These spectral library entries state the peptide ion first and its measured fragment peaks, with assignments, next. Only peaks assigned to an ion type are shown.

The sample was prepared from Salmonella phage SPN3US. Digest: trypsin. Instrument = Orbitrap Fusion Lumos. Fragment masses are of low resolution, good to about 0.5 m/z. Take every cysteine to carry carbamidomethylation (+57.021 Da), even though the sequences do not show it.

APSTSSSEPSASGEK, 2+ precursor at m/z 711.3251
141.12   28 (a(2))
147.15   7 (y(1))
169.11   25 (b(2))
256.28   12 (b(3))
333.24   7 (y(3))
339.25   10 (b(4)-H2O)
420.31   12 (y(4))
491.31   9 (y(5))
627.37   8 (y(13)^2)
675.63   100 (y(7) or y(14)^2)
702.43   7 (parent-H2O^2)
804.41   7 (y(8))
891.44   20 (y(9))
978.51   27 (y(10))
1065.51   25 (y(11))
1166.65   15 (y(12))
1253.58   13 (y(13))
Posterior probability: 99%

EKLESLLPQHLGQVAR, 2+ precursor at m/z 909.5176
110.17   20 (immonium H)
175.13   21 (y(1))
240.14   20 (b(2)-H2O)
258.24   11 (b(2))
345.23   15 (y(3))
353.24   13 (b(3)-H2O)
371.30   16 (b(3))
482.25   10 (b(4)-H2O)
530.39   10 (y(5))
700.25   8 (b(6))
780.48   8 (y(7))
813.59   8 (b(7))
891.46   14 (y(8)-NH3)
892.48   9 (y(8)-NH3 iso1)
900.63   16 (parent-H2O^2)
1005.57   100 (y(9))
1006.58   19 (y(9) iso1)
1118.69   15 (y(10))
Posterior probability: 99%

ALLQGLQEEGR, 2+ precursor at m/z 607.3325
157.15   42 (a(2))
175.19   20 (y(1))
185.18   53 (b(2))
232.16   13 (y(2))
280.23   13 (b(3)-H2O)
298.24   19 (b(3))
361.26   14 (y(3))
490.28   17 (y(4))
515.37   13 (y(9)^2)
598.39   14 (parent-H2O^2)
618.33   25 (y(5))
788.45   100 (y(7))
899.49   15 (y(8)-NH3)
916.52   56 (y(8))
1029.63   22 (y(9))
Posterior probability: 99%